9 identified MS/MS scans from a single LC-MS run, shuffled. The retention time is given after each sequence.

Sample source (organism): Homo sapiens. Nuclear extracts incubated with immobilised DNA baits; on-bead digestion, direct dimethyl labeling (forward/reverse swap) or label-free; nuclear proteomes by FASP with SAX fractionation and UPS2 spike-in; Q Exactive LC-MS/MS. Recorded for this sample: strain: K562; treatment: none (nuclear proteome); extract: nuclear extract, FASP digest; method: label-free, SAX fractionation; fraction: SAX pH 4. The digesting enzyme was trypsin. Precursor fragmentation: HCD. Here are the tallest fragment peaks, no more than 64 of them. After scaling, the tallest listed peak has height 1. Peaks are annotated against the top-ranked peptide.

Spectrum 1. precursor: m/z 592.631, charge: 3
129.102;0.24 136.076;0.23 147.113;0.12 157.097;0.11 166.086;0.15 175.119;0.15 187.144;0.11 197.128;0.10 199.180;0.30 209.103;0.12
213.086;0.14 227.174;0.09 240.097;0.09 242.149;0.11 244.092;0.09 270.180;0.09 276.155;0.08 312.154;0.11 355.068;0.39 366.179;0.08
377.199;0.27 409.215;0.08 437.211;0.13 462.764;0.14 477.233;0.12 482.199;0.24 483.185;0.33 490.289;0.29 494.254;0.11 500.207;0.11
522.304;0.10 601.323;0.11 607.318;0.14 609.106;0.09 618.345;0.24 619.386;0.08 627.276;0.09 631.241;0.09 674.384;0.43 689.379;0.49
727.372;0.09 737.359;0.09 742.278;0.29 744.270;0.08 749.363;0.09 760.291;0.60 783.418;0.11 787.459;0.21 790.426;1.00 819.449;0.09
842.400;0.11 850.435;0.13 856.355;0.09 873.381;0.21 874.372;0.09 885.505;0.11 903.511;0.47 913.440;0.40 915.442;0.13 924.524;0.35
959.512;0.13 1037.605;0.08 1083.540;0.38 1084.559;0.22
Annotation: 129.102 -> y1-H2O, 147.113 -> y1, 199.180 -> int(IL-CO), 227.174 -> int(IL), 240.097 -> b2-NH3, 242.149 -> int(QL), 244.092 -> int(NE), 276.155 -> y2, 377.199 -> y3, 482.199 -> b4-H2O, 483.185 -> b4-NH3, 490.289 -> y4, 500.207 -> b4, 601.323 -> y5-NH3, 618.345 -> y5, 631.241 -> b5, 689.379 -> y6, 742.278 -> b6-H2O, 760.291 -> b6, 790.426 -> y7, 856.355 -> b7-NH3, 873.381 -> b7, 885.505 -> y8-H2O, 903.511 -> y8
Best match: QQNEMEILTAQLTEK (prob. 0.99)
Recorded at 132.2 min

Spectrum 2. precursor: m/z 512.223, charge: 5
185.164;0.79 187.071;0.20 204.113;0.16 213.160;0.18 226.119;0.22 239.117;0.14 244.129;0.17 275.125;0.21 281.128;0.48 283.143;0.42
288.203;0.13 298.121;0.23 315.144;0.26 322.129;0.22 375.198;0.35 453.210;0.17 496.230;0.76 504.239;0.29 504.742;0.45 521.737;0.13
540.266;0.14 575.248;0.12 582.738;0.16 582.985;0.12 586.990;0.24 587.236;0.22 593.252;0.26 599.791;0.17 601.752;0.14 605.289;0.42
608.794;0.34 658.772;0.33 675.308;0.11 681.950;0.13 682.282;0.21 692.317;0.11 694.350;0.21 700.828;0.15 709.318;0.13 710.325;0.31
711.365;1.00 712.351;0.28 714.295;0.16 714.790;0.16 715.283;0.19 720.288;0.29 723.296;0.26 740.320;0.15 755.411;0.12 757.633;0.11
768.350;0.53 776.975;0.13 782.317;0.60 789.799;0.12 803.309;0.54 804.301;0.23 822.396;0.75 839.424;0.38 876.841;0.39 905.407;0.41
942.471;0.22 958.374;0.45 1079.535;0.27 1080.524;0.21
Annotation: 185.164 -> a2, 213.160 -> b2, 375.198 -> y3, 453.210 -> y7++, 504.239 -> y4, 521.737 -> y8++, 601.752 -> y9++, 605.289 -> y5, 658.772 -> y10++, 681.950 -> y15+++, 682.282 -> y15+++ isotope, 714.295 -> y11-H2O++, 714.790 -> y11-H2O++ isotope, 720.288 -> y16+++, 723.296 -> y11++, 768.350 -> y6, 782.317 -> y18+++, 803.309 -> y12++, 876.841 -> y13++, 905.407 -> y7, 958.374 -> y14++
Best match: IVGEDKYFC(cam)ENC(cam)HHYTEAER (prob. 0.99)
Recorded at 30.2 min

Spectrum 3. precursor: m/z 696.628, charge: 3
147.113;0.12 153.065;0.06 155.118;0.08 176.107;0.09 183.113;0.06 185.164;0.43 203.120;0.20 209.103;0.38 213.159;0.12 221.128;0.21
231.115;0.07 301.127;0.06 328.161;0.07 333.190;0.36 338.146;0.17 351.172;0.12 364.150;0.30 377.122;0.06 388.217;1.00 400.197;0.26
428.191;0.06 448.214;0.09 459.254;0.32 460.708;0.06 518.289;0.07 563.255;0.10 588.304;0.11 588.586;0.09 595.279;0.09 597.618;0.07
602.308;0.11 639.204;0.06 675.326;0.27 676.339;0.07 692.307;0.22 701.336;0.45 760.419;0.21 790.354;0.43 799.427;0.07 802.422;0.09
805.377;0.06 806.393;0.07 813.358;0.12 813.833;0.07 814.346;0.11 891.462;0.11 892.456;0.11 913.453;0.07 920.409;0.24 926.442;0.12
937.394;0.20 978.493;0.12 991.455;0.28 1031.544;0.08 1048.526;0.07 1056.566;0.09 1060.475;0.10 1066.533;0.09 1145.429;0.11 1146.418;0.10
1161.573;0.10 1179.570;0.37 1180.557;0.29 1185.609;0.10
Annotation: 147.113 -> y1, 221.128 -> y5-H2O++, 388.217 -> y4, 400.197 -> b3, 459.254 -> y5, 460.708 -> b7++, 563.255 -> b4, 588.304 -> y6, 675.326 -> y7, 692.307 -> b5, 790.354 -> y8, 805.377 -> b6, 920.409 -> b7, 937.394 -> y9, 991.455 -> b8
Best match: YVHYEIDAC(cam)M(ox)DSEAPGSK (prob. 0.99)
Recorded at 33.9 min

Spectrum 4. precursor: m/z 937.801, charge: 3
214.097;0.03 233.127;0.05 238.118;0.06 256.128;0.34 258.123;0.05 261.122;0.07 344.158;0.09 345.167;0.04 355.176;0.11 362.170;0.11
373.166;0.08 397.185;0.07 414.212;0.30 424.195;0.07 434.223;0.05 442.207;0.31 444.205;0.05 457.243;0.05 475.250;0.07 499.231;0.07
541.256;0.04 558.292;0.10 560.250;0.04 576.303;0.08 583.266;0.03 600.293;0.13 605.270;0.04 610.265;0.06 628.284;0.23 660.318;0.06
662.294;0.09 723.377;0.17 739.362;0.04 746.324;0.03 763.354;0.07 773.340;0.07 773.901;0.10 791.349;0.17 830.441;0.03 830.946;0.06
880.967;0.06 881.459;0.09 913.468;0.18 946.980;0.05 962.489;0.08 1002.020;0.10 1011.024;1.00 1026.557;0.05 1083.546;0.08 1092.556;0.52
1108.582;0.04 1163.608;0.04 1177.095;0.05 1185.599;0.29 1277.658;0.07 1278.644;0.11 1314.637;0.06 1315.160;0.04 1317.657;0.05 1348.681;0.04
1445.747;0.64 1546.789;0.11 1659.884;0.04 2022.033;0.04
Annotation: 233.127 -> int(YP-CO), 238.118 -> b3-H2O, 256.128 -> b3, 258.123 -> int(AW), 261.122 -> int(YP), 344.158 -> int(PYT-H2O), 345.167 -> int(WW-CO), 355.176 -> int(PAW), 362.170 -> int(PYT), 373.166 -> int(WW), 414.212 -> a4, 424.195 -> b4-H2O, 434.223 -> y4, 442.207 -> b4, 444.205 -> int(AWW), 457.243 -> y8++, 475.250 -> int(PYTL), 541.256 -> int(PAWW), 576.303 -> int(PYTLT), 600.293 -> a5, 610.265 -> int(WYPY), 628.284 -> b5, 660.318 -> y6, 723.377 -> y14++, 763.354 -> a6, 773.340 -> b6-H2O, 773.901 -> y15++, 791.349 -> b6, 830.441 -> y16++, 830.946 -> y16++ isotope, 880.967 -> y17++, 913.468 -> y8, 962.489 -> y18++, 1002.020 -> y19-H2O++, 1011.024 -> y19++, 1026.557 -> y9, 1083.546 -> y20-H2O++, 1092.556 -> y20++, 1163.608 -> y10, 1185.599 -> y21++, 1277.658 -> y12, 1278.644 -> y22++, 1348.681 -> y13, 1445.747 -> y14, 1546.789 -> y15, 1659.884 -> y16
Best match: SPAWWYPYTLTPAGGHLPRPEASEK (prob. 0.99)
Recorded at 134.0 min

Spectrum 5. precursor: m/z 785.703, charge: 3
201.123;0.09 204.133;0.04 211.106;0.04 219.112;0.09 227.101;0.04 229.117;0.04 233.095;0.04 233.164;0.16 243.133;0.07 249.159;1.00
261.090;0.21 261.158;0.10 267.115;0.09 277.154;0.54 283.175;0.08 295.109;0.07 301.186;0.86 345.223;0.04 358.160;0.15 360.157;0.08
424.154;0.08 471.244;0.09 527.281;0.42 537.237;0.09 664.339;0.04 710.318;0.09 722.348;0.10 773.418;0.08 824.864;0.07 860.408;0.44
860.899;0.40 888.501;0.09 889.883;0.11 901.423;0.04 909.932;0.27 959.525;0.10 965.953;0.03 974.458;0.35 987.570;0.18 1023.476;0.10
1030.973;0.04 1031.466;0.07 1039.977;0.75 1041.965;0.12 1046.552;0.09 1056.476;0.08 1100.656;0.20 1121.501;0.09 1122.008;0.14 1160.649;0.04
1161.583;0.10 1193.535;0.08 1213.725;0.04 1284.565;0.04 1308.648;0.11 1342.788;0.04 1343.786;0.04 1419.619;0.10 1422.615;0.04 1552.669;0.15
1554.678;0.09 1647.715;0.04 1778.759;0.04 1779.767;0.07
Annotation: 204.133 -> y2, 227.101 -> int(PE), 233.095 -> int(ME-CO), 249.159 -> a2, 261.090 -> int(ME), 267.115 -> int(YM-CO), 277.154 -> b2, 283.175 -> y3-H2O, 295.109 -> int(YM), 301.186 -> y3, 360.157 -> int(MEV), 424.154 -> int(YME), 527.281 -> y5, 537.237 -> b4, 664.339 -> y6, 722.348 -> y12++, 860.408 -> y14++, 901.423 -> y15-NH3++, 909.932 -> y15++, 965.953 -> y16-NH3++, 974.458 -> y16++, 1023.476 -> y9, 1030.973 -> y17-H2O++, 1031.466 -> y17-NH3++, 1039.977 -> y17++, 1121.501 -> y18++, 1122.008 -> y18++ isotope
Best match: LYMEVFEYTRPMMHPEPGK (prob. 0.99)
Further peaks fit a co-eluting peptide: EVEIIVEELELKK, charge 2, m/z 785.95; its peaks: 229.117 -> b2, 358.160 -> b3, 471.244 -> b4, 888.501 -> y7, 987.570 -> y8, 1100.656 -> y9, 1342.788 -> y11
Recorded at 122.2 min

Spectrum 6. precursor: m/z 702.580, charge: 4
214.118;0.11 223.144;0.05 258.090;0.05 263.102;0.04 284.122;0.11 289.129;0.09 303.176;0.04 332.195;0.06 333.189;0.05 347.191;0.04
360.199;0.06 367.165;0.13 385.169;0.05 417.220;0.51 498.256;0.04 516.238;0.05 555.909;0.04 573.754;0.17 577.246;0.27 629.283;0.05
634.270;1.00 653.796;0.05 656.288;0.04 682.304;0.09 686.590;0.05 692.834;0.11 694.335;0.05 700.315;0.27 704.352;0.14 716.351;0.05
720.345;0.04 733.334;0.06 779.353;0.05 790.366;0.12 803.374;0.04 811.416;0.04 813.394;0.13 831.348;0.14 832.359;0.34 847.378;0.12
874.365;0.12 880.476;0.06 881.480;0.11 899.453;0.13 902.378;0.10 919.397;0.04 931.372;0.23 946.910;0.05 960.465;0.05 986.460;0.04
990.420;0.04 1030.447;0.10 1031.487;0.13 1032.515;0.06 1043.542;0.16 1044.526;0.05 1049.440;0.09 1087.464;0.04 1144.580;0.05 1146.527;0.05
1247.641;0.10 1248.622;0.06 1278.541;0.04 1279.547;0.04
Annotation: 258.090 -> int(PC(cam)), 284.122 -> int(PGE), 289.129 -> y6++, 303.176 -> y3, 332.195 -> b3, 360.199 -> y4, 385.169 -> int(PGET), 417.220 -> y5, 498.256 -> int(PGETL), 577.246 -> y6, 634.270 -> y7, 716.351 -> b7, 733.334 -> y8, 790.366 -> y9, 832.359 -> y16++, 902.378 -> y10-NH3, 919.397 -> y10, 1030.447 -> y11-H2O, 1031.487 -> b10, 1144.580 -> b11, 1278.541 -> y13, 1279.547 -> y13 isotope
Best match: LAFPGETLSDIPC(cam)KTEEEGVGC(cam)GGAGR (prob. 0.99)
Further peaks fit a co-eluting peptide: GVGFYSAYLVAEK, charge 2, m/z 702.36; its peaks: 214.118 -> b3, 347.191 -> y3, 880.476 -> y8, 1043.542 -> y9
Recorded at 109.1 min

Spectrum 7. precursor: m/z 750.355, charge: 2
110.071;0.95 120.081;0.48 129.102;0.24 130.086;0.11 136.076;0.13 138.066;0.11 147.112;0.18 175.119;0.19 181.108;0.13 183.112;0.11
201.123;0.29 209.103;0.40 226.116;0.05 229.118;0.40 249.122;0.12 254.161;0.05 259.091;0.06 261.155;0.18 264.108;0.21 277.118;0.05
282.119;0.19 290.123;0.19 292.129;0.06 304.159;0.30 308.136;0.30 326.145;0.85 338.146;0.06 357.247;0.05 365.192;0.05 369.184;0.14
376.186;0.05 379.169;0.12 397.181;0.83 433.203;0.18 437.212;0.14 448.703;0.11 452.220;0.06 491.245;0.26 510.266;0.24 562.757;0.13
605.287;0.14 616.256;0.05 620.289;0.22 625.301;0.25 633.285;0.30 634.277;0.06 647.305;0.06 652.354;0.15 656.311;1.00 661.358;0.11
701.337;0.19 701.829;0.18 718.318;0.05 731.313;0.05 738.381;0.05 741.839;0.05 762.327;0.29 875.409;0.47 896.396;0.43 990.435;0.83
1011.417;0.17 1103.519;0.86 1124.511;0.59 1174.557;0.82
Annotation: 110.071 -> Imm-H, 175.119 -> y1, 181.108 -> int(HA-CO), 201.123 -> int(LD-CO), 209.103 -> int(HA), 229.118 -> int(LD), 259.091 -> int(EE), 304.159 -> y2, 308.136 -> b3-H2O, 326.145 -> b3, 369.184 -> a4, 379.169 -> b4-H2O, 397.181 -> b4, 433.203 -> y3, 437.212 -> int(HALD), 510.266 -> b5, 616.256 -> y5-NH3, 633.285 -> y5, 647.305 -> y11-H2O++, 656.311 -> y11++, 738.381 -> b7, 741.839 -> precursor-NH3++, 762.327 -> y6, 875.409 -> y7, 990.435 -> y8, 1103.519 -> y9, 1174.557 -> y10
Best match: STHALDLEAEEER (prob. 0.99)
Recorded at 27.7 min

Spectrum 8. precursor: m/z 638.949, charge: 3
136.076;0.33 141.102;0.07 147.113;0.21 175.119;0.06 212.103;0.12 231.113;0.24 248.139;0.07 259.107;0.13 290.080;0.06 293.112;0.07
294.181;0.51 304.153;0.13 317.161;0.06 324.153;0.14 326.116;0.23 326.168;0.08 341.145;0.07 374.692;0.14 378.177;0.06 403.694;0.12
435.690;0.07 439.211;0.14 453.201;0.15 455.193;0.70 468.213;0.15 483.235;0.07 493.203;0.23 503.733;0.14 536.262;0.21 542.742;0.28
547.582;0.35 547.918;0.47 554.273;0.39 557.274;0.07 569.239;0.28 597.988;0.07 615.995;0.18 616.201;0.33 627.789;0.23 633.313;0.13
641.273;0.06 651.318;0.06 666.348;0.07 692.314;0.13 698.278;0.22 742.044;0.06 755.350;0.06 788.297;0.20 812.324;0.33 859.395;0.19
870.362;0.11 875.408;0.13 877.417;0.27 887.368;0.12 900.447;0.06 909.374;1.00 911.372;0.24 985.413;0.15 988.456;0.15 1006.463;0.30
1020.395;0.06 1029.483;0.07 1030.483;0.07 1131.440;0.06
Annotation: 141.102 -> a2, 147.113 -> y1, 212.103 -> int(PN), 290.080 -> int(EC(cam)), 294.181 -> y2, 317.161 -> b6-H2O++, 324.153 -> int(PPE), 326.168 -> b6++, 341.145 -> int(EPN), 374.692 -> b7++, 439.211 -> b8++, 453.201 -> int(PPEE), 455.193 -> y7++, 483.235 -> int(PFHT), 503.733 -> b9++, 536.262 -> b5-H2O, 554.273 -> b5, 569.239 -> y4, 616.201 -> int(PNEC(cam)D), 633.313 -> b6-H2O, 651.318 -> b6, 698.278 -> y5, 812.324 -> y6, 877.417 -> b8, 909.374 -> y7, 988.456 -> b9-H2O, 1006.463 -> b9, 1020.395 -> y8-H2O
Best match: APFHTPPEEPNEC(cam)DFK (prob. 0.99)
Recorded at 44.4 min

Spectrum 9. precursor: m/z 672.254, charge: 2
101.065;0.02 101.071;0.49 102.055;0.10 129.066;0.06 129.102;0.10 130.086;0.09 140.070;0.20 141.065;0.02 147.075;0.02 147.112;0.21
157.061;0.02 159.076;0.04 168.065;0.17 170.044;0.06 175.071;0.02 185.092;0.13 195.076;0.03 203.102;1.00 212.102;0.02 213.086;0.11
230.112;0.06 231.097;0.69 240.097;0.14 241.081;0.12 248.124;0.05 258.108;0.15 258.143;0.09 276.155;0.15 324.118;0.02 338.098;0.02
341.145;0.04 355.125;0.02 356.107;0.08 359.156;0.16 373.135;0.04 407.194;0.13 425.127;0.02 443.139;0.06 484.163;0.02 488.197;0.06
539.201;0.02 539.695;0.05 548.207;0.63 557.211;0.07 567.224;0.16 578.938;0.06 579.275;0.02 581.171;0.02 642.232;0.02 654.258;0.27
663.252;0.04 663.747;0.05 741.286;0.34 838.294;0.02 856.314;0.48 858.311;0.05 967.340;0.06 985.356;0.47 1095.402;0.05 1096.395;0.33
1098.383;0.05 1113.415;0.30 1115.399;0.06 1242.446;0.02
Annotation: 101.071 -> Imm-Q, 102.055 -> Imm-E, 129.102 -> y1-H2O, 130.086 -> y1-NH3, 147.075 -> int(SS-CO), 147.112 -> y1, 157.061 -> int(SS-H2O), 175.071 -> int(SS), 203.102 -> a2, 213.086 -> b2-H2O, 230.112 -> int(EQ-CO), 231.097 -> b2, 240.097 -> int(EQ-H2O), 258.108 -> int(EQ), 258.143 -> y2-H2O, 276.155 -> y2, 341.145 -> b3-H2O, 355.125 -> int(QED-H2O), 359.156 -> b3, 373.135 -> int(QED), 407.194 -> y3, 488.197 -> b4, 548.207 -> y9-H2O++, 557.211 -> y9++, 567.224 -> y4, 654.258 -> y5, 663.252 -> precursor-H2O++, 663.747 -> precursor-NH3++, 741.286 -> y6, 856.314 -> y7, 967.340 -> y8-H2O, 985.356 -> y8, 1095.402 -> y9-H2O, 1096.395 -> y9-NH3, 1113.415 -> y9, 1242.446 -> y10
Best match: TEQEDSSC(cam)MEK (prob. 0.90)
Recorded at 10.6 min